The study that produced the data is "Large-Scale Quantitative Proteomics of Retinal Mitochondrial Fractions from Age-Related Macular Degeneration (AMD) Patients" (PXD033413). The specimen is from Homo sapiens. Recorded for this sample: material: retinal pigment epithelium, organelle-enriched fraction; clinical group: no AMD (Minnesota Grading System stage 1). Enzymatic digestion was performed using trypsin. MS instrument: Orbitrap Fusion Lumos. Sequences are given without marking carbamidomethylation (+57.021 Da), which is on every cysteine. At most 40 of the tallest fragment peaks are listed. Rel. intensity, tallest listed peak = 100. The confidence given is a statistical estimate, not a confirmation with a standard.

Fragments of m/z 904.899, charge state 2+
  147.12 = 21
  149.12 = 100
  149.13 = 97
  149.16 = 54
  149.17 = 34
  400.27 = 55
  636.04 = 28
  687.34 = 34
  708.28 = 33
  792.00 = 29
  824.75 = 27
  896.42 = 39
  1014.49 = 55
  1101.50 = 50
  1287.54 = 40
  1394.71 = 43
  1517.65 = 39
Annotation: 400.27 y(3), 687.34 y(6), 1014.49 y(9), 1101.50 y(10), 1517.65 y(14), 708.28 b(6)
Assignment: YKDDADSPTEDGDKPR (0.90)
Elemental formula: C74H113N21O32 | Calculated monoisotopic mass: 1807.7861 Da | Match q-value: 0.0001 | Observed mass: 1807.783 Da